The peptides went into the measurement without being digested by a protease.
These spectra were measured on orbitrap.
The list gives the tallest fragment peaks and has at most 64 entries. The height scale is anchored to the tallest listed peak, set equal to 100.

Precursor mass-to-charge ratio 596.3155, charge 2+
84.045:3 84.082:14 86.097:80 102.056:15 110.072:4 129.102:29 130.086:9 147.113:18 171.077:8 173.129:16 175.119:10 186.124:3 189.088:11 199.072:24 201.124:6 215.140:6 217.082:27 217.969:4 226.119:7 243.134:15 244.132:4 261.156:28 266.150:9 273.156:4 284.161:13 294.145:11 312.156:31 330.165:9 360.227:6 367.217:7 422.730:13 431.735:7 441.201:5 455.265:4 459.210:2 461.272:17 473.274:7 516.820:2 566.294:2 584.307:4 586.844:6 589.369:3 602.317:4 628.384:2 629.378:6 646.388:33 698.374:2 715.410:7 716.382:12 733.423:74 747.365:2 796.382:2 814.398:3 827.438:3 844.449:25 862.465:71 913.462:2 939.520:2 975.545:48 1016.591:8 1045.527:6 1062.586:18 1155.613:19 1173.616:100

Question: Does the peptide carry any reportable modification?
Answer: No, there is none to report.

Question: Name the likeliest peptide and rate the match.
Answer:
1) ESIESGKTVNK: 99%

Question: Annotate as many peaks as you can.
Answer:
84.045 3 immonium E-18
84.082 14 immonium K-17
86.097 80 immonium L/I
102.056 15 a1
110.072 4 unknown
129.102 29 y1-18
130.086 9 y1-17
147.113 18 y1
171.077 8 unknown
173.129 16 internal SI-28
175.119 10 unknown
186.124 3 internal GK
189.088 11 a2
199.072 24 b2-18
201.124 6 internal SI
215.140 6 internal IE-28
217.082 27 b2
217.969 4 unknown
226.119 7 unknown
243.134 15 internal IE
244.132 4 y2-17
261.156 28 y2
266.150 9 unknown
273.156 4 internal SGK
284.161 13 unknown
294.145 11 unknown
312.156 31 b3-18
330.165 9 b3
360.227 6 y3
367.217 7 y7^2
422.730 13 y8-18^2
431.735 7 y8^2
441.201 5 b4-18
455.265 4 unknown
459.210 2 b4
461.272 17 y4
473.274 7 unknown
516.820 2 unknown
566.294 2 unknown
584.307 4 unknown
586.844 6 unknown
589.369 3 y5
602.317 4 unknown
628.384 2 y6-18
629.378 6 unknown
646.388 33 y6
698.374 2 unknown
715.410 7 y7-18
716.382 12 unknown
733.423 74 y7
747.365 2 unknown
796.382 2 unknown
814.398 3 b8-18
827.438 3 unknown
844.449 25 y8-18
862.465 71 y8
913.462 2 b9-18
939.520 2 unknown
975.545 48 y9
1016.591 8 unknown
1045.527 6 b10
1062.586 18 y10
1155.613 19 unknown
1173.616 100 unknown

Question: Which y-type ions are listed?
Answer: y1, y2, y3, y4, y5, y6, y7, y8, y9 and y10.

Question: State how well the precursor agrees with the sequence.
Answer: The error is +1.8 ppm relative to the theoretical m/z of 596.3144.

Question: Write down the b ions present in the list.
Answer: b2, b3, b4 and b10.